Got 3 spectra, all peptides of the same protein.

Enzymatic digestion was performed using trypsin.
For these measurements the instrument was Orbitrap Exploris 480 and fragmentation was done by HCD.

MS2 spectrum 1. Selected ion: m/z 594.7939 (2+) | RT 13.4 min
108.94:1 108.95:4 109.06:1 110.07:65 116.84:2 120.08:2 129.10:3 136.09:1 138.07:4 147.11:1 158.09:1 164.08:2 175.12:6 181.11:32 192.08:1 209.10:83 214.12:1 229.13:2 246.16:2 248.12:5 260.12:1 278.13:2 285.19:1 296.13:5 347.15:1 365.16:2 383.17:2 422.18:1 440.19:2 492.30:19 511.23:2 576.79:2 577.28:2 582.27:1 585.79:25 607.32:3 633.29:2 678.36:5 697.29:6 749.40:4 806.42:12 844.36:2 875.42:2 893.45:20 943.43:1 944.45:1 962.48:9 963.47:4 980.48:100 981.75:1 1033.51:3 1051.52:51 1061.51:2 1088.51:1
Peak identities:
  175.12 y1 +R
  246.16 y2 +A
  492.30 y4 +FV
  607.32 y5 +D
  678.36 y6 +A
  749.40 y7 +A
  806.42 y8 +G
  893.45 y9 +S
  980.48 y10 +S
  1051.52 y11 +A
  209.10 b2 +HA
  296.13 b3 +S
  383.17 b4 +S
  440.19 b5 +G
  511.23 b6 +A
  582.27 b7 +A
  697.29 b8 +D
  844.36 b9 +F
  943.43 b10 +V
  158.09 y1-17
  229.13 y2-17
  962.48 y10-18
  1033.51 y11-18
  278.13 b3-18
  365.16 b4-18
  422.18 b5-18
  181.11 a2
  585.79 prec-18(2+)
  110.07 imm(H)
  120.08 imm(F)
Best candidate: HASSGAADFVAR
Certainty: high
Other candidates: none

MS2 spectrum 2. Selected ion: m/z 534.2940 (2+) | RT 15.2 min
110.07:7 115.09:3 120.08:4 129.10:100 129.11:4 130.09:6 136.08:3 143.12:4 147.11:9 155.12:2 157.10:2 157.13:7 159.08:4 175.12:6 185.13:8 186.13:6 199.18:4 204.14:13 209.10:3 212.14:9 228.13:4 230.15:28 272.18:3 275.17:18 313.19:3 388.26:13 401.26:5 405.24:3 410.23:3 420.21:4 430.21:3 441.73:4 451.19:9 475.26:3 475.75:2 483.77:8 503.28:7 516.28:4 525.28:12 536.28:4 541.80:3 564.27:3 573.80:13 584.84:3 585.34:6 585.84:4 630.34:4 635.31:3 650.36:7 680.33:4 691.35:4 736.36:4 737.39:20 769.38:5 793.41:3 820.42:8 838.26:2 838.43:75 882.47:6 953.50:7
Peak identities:
  147.11 y1 +K
  204.14 y2 +G
  275.17 y3 +A
  388.26 y4 +I
  503.28 y5 +D
  650.36 y6 +F
  737.39 y7 +S
  838.43 y8 +T
  483.77 y9(2+) +K
  230.15 b2 +TK
  680.33 b6
  793.41 b7 +I
  129.10 y1-18
  130.09 y1-17
  186.13 y2-18
  820.42 y8-18
  475.26 y9-17(2+)
  212.14 b2-18
  313.19 b3-18
  525.28 prec-18(2+)
  157.13 internal IA-28
  185.13 internal IA
  451.19 internal TSFD
  120.08 imm(F)
Best candidate: TKTSFDIAGK
Certainty: high
Other candidates: none

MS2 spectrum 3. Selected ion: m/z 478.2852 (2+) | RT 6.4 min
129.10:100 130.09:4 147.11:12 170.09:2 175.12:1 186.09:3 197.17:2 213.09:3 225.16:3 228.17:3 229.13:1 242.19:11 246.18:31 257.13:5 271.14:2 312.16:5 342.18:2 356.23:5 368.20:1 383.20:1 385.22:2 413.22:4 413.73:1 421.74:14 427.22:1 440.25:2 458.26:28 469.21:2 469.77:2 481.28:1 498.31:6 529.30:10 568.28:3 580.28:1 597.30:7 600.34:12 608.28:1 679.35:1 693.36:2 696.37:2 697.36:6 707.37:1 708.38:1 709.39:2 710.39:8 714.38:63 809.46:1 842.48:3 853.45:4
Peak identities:
  147.11 y1 +K
  246.18 y2 +V
  458.26 y4 +PD
  529.30 y5 +A
  600.34 y6 +A
  714.38 y7 +N
  842.48 y8 +K
  421.74 y8(2+)
  242.19 b2 +LK
  356.23 b3 +N
  498.31 b5 +AA
  710.39 b7 +PD
  809.46 b8 +V
  129.10 y1-18
  130.09 y1-17
  228.17 y2-18
  440.25 y4-18
  696.37 y7-18
  697.36 y7-17
  225.16 b2-17
  481.28 b5-17
  693.36 b7-17
  469.77 prec-17(2+)
  186.09 internal NA
  213.09 internal PD
  257.13 internal NAA
  312.16 internal PDV
  383.20 internal APDV
  385.22 internal KNAA
Best candidate: LKNAAPDVK
Certainty: high
Other candidates: none

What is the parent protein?
Aspartate carbamoyltransferase (pyrB, A0A4P6HX06, Solidesulfovibrio carbinolicus).

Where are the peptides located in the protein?
TKTSFDIAGK (59-68), HASSGAADFVAR (109-120), LKNAAPDVK (252-260).

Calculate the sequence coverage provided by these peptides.
covered=31; length=313 residues; coverage=10%